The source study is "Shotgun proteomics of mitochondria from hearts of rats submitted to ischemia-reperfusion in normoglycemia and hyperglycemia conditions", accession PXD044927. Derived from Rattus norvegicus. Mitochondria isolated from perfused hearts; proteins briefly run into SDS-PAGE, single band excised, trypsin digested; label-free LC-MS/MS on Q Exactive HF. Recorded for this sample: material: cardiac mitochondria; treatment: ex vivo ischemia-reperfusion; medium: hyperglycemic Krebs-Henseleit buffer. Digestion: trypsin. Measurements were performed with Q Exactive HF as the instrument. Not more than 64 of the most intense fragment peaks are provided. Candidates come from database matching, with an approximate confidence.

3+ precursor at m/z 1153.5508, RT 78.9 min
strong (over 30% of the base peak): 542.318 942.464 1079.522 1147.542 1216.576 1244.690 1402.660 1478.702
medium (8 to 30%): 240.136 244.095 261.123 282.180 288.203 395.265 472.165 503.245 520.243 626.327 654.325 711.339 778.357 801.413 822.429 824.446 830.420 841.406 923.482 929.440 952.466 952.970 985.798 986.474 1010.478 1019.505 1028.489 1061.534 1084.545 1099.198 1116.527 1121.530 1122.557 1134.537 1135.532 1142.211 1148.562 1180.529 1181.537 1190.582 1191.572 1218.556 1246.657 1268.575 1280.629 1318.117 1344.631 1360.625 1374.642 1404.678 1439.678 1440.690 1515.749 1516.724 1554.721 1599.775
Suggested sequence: YPIEHGIITN(+0.98)WDDMEKIWHHTFYNELR, probability 0.50; or YPIEHGIITNWDDMEKIWHHTFYNELR isolated at M+1, probability 0.15
A deamidated peptide is hard to tell from a heavier isotope of the unmodified one.
Measured neutral mass: 3457.631 Da
Fragment ions, assuming the first: y2 288.203 | y6 841.406 | y7 942.464 | y8 1079.522 | y9 1216.576 | y10 1402.660 | y11 1515.749 | y12²⁺ 822.429 | y14²⁺ 952.466 | y19²⁺ 1268.575 | y23²⁺ 1478.702 | y25²⁺ 1599.775 | y26³⁺ 1099.198 | b2 261.123 | b4 503.245 | b8 923.482 | b12 1440.690 | b13²⁺ 778.357 | y8-H2O 1061.534 | b10-NH3 1122.557 | b11-H2O²⁺ 654.325 | b19-H2O²⁺ 1181.537 | b22-NH3²⁺ 1374.642 | p-H2O³⁺ 1147.542 | internal NE 244.095 | internal YNEL 520.243 | y14²⁺ isotope 952.970